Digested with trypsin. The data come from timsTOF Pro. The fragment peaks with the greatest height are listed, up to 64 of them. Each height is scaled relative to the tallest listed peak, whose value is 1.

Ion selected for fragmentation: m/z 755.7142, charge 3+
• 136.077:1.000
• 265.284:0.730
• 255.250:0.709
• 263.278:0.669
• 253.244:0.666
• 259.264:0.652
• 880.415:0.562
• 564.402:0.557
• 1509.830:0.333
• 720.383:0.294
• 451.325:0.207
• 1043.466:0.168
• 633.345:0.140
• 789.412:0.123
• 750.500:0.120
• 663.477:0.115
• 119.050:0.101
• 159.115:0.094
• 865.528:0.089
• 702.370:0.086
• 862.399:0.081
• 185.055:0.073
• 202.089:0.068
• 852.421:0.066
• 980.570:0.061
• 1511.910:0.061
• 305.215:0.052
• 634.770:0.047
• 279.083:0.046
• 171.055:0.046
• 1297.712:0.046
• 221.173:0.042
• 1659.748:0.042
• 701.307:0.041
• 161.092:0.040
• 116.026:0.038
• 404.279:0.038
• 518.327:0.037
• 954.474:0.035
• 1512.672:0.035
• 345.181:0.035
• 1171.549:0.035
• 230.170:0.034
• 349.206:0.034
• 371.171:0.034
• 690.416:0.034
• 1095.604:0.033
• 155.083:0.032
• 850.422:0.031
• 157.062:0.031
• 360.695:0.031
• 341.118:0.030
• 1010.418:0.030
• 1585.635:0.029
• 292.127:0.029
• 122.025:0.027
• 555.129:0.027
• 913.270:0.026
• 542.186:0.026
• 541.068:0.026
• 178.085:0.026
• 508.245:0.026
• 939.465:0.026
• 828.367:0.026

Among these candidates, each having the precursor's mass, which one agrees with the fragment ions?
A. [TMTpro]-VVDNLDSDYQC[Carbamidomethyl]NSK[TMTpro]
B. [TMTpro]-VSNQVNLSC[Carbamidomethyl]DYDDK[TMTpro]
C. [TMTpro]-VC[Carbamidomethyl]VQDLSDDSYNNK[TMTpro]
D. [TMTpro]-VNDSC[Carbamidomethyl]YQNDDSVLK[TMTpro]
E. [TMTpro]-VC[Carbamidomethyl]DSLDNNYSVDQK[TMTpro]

Answer: D ([TMTpro]-VNDSC[Carbamidomethyl]YQNDDSVLK[TMTpro]). Matching b and y ions: 2 for A, 2 for B, 2 for C, 13 for D and 2 for E.

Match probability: 0.99
Peaks accounted for: imm Y 136.077, b5 880.415, y2 564.402, b4 720.383, y1 451.325, b6 1043.466, b3 633.345, y4 750.500, y3 663.477, y5 865.528, b4-18 702.370, b5-18 862.399, a5 852.421, y6 980.570, whole tag 305.215, b1 404.279, b2 518.327, b7 1171.549, b11-17 1585.635